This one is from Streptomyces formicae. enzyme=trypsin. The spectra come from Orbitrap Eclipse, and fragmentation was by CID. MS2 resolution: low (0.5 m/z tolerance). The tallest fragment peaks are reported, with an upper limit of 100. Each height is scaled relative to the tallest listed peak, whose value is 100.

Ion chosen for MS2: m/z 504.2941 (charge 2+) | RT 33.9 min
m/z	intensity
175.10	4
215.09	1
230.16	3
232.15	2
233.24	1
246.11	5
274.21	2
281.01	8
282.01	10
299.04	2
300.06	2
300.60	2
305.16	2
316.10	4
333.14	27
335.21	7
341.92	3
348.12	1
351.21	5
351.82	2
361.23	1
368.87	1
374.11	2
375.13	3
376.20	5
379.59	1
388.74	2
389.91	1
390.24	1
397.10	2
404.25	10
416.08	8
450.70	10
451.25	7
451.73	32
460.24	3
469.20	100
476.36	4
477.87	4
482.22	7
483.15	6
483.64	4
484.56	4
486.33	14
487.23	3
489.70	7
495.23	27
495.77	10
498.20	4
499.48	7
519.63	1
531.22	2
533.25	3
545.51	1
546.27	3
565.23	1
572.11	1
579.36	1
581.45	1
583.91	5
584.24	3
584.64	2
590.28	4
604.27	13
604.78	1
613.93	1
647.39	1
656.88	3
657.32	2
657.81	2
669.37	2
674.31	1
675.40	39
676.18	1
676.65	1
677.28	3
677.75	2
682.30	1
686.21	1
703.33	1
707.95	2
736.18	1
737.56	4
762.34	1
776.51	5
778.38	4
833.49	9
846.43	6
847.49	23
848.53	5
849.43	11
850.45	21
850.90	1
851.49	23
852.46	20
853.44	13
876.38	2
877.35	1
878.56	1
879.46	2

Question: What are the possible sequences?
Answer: (tmtpro)-VAAETGR
Est. probability: 98%

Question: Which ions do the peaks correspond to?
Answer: y1 at 175.10, y2 at 232.15, y3-NH3 at 316.10, y3 at 333.14, a1 at 376.20, b1 at 404.25, prec-H2O^2 at 495.23, y5 at 533.25, b3 at 546.27, y6 at 604.27, b4 at 675.40, b5 at 776.51, b6 at 833.49

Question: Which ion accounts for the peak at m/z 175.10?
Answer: At m/z 175.10 the ion is y1, which denotes the last residue (R), charge 1+.

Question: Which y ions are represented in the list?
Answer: y1, y2, y3, y5 and y6.

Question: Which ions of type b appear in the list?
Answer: b1, b3, b4, b5 and b6.

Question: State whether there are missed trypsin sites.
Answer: No missed sites.